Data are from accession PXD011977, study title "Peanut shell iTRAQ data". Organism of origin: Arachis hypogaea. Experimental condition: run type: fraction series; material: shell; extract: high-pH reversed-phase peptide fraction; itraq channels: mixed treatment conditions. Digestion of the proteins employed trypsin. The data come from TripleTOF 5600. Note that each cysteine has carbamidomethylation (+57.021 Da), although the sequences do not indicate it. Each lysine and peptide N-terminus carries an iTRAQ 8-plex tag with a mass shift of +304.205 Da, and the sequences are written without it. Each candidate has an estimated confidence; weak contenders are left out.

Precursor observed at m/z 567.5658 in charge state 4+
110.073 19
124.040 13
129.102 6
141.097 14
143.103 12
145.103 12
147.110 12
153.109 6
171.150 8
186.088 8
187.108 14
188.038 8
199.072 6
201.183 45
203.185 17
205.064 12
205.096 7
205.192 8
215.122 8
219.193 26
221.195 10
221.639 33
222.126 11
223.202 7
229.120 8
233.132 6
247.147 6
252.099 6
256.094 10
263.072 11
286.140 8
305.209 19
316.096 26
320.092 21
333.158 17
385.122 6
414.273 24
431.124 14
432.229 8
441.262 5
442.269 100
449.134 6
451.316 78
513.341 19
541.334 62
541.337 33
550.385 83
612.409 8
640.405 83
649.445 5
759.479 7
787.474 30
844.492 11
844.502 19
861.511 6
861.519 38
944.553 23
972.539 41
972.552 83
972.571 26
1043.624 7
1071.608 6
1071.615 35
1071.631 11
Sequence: HVVFGQVVEGM(+15.99)DVVK - 0.60 or HVVFGQVIDGM(+15.99)DVVK - 0.35
Precursor neutral mass: 2266.234 Da
Marked peaks (first sequence):
110.073 19 imm. H
124.040 13 none
129.102 6 none
141.097 14 none
143.103 12 none
145.103 12 none
147.110 12 none
153.109 6 none
171.150 8 none
186.088 8 GQ internal
187.108 14 none
188.038 8 none
199.072 6 none
201.183 45 none
203.185 17 none
205.064 12 GM(+15.99) internal
205.096 7 FG internal
205.192 8 none
215.122 8 none
219.193 26 none
221.195 10 none
221.639 33 b_1 2+
222.126 11 none
223.202 7 none
229.120 8 none
233.132 6 none
247.147 6 none
252.099 6 none
256.094 10 none
263.072 11 none
286.140 8 VEG internal
305.209 19 whole tag
316.096 26 none
320.092 21 GM(+15.99)D internal
333.158 17 none
385.122 6 none
414.273 24 a_1
431.124 14 none
432.229 8 none
441.262 5 none
442.269 100 b_1
449.134 6 EGM(+15.99)D internal
451.316 78 y_1
513.341 19 a_2
541.334 62 none
541.337 33 b_2
550.385 83 y_2
612.409 8 a_3
640.405 83 b_3
649.445 5 none
759.479 7 a_4
787.474 30 b_4
844.492 11 none
844.502 19 b_5
861.511 6 none
861.519 38 none
944.553 23 a_6
972.539 41 none
972.552 83 b_6
972.571 26 none
1043.624 7 a_7
1071.608 6 none
1071.615 35 none
1071.631 11 b_7